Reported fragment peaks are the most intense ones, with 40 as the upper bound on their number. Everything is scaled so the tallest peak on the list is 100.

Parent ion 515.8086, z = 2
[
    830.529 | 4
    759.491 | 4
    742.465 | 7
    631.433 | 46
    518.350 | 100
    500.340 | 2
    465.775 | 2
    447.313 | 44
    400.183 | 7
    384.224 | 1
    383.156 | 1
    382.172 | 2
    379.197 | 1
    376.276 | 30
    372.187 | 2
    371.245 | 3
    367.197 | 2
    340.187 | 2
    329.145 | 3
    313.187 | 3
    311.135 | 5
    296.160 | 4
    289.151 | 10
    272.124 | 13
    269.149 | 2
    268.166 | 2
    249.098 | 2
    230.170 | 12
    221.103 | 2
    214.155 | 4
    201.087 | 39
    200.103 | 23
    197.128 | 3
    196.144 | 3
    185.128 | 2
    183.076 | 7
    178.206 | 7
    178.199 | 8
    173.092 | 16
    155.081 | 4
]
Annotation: {"a2+": 173.092, "b2-H2O+": 183.076, "internal IA": 185.128, "internal AQ": 200.103, "b2+": 201.087, "intact tag": 230.170, "b3+": 272.124, "internal EAQ-H2O": 311.135, "internal AQI": 313.187, "internal EAQ": 329.145, "a4+": 372.187, "y1+": 376.276, "b4-H2O+": 382.172, "b4-NH3+": 383.156, "internal AQIA": 384.224, "b4+": 400.183, "y2+": 447.313, "y3-H2O+": 500.340, "y3+": 518.350, "y4+": 631.433, "y5-NH3+": 742.465, "y5+": 759.491, "y6+": 830.529}
Matches:
1. AEAQIAAK[TMT6plex] 99%
Precursor error: +0.5 ppm
Explained intensity: 86%
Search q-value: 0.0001
Organism: Mus musculus
Residues the ladder does not order: A1-E2

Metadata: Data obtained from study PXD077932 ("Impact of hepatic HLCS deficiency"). The sample derives from Mus musculus. Sample conditions: run type: fraction series; material: liver; genotype: Hlcs floxed; time: 24 h fasted; tmt mix: eGFP-injected control and iCre-injected Hlcs liver knockout; fraction: 6. The protein sample was treated with trypsin for digestion. Fragmentation by HCD; spectra measured on Orbitrap Fusion Lumos.